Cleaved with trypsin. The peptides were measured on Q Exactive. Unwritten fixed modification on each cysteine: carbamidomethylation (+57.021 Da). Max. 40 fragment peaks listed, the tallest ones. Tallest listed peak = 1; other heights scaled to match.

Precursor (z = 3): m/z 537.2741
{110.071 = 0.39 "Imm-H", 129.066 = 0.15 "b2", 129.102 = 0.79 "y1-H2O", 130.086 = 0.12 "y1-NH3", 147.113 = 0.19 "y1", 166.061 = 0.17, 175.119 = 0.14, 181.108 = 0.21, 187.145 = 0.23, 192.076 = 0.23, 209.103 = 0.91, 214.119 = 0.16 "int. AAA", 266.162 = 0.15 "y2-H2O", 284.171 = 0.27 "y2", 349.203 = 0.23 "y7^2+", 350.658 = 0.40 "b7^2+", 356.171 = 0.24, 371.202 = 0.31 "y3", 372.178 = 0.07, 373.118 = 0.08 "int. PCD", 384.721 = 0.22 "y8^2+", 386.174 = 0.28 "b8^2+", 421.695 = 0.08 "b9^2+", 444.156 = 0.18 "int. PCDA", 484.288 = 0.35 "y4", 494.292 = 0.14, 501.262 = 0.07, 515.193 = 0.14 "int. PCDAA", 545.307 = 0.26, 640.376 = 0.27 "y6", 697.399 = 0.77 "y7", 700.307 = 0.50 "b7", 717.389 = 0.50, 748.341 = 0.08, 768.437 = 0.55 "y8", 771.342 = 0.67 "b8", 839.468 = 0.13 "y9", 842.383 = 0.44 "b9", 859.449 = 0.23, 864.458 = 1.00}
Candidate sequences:
#1 AGAKPCDAAAGGVLSHK [99%]
Calculated mass: 1608.8042 Da | Precursor error: -2.3 ppm | Matched intensity: 64% | Backbone bonds with an ion: 10 of 16 | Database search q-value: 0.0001 | Neutral mass: 1608.800 Da